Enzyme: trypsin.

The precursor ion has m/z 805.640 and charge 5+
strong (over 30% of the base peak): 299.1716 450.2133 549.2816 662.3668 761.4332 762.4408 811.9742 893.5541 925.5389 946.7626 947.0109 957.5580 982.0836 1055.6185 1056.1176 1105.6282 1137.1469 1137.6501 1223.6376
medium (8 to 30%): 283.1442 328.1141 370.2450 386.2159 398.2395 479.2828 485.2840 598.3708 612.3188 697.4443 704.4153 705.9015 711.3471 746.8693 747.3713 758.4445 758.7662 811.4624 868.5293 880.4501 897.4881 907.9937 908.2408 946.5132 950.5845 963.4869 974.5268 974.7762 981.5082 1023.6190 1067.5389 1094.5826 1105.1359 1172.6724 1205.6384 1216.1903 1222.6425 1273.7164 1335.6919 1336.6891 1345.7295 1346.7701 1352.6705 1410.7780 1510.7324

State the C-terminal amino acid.
R, arginine.

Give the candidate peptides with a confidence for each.
1. IQGVVITHGTDTLEESAYFLNLVLHSTKPVVLVGAM(+15.99)R: very high

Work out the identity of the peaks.
y4 = 450.21, y5 = 549.28, y6 = 662.37, y7 = 761.43, y9 = 957.56, y9^2 = 479.28, y12 = 1273.72, y13 = 1410.78, y13^2 = 705.90, y14^2 = 762.44, y15^2 = 811.97, y16^2 = 868.53, y17^2 = 925.54, y18^2 = 982.08, y19^2 = 1055.62, y20^2 = 1137.15, y20^3 = 758.44, y21^2 = 1172.67, y22^2 = 1216.19, b3 = 299.17, b4 = 398.24, b12 = 1222.64, y4-CH4SO = 386.22, y5-CH4SO = 485.28, y6-CH4SO = 598.37, y9-CH4SO = 893.55, y19-CH4SO^2 = 1023.62, a4 = 370.25, y19^2+i = 1056.12, y20^2+i = 1137.65

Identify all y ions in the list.
y4, y5, y6, y7, y9, y12, y13, y14, y15, y16, y17, y18, y19, y20, y21 and y22.

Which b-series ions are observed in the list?
b3, b4 and b12.

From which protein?
Probable L-asparaginase (ansA, Q9ZLB9, Helicobacter pylori), residues 86 to 122.

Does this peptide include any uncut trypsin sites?
No site was missed.